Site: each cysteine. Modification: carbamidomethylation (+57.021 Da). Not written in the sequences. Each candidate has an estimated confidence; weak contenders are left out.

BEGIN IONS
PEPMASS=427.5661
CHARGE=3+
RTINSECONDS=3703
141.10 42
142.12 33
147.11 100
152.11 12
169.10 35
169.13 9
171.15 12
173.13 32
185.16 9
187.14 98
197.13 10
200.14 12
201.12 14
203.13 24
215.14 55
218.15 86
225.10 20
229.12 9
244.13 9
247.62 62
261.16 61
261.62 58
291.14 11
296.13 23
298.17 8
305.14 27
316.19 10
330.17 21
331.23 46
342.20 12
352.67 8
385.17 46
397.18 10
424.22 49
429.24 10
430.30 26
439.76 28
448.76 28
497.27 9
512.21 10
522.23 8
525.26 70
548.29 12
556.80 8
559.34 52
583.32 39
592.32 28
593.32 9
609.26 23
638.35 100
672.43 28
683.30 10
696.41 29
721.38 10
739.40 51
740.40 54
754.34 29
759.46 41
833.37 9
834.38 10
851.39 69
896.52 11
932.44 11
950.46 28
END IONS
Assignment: PATDHSLEVLAK - 99%
Chemical formula: C56H93N15O19
Mass error: -0.6 ppm
Explained intensity: 54%
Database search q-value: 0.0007
Taxon: Bdellovibrio bacteriovorus
Peak assignments: 141.10 -> a2; 147.11 -> y1; 169.10 -> b2; 200.14 -> y2-H2O; 201.12 -> y2-NH3; 218.15 -> y2; 225.10 -> int. HS; 229.12 -> int. EV; 261.62 -> b5++; 296.13 -> b6-H2O++; 305.14 -> b6++; 330.17 -> int. SLE; 331.23 -> y3; 342.20 -> int. LEV; 352.67 -> b7-H2O++; 385.17 -> b4; 429.24 -> int. SLEV; 430.30 -> y4; 439.76 -> y8-H2O++; 448.76 -> y8++; 497.27 -> y9-H2O++; 522.23 -> b5; 548.29 -> y10-NH3++; 556.80 -> y10++; 559.34 -> y5; 583.32 -> y11-H2O++; 592.32 -> y11++; 609.26 -> b6; 672.43 -> y6; 759.46 -> y7; 833.37 -> b8-H2O; 834.38 -> b8-H2O iso1; 851.39 -> b8; 896.52 -> y8; 932.44 -> b9-H2O; 950.46 -> b9

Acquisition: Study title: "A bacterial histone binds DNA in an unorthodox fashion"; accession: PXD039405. The sample: organism: Bdellovibrio bacteriovorus; material: cells; extract: whole cell extract; method: Q Exactive, HCD, 120 min gradient. Protease used: trypsin. Fragment ions were generated by HCD.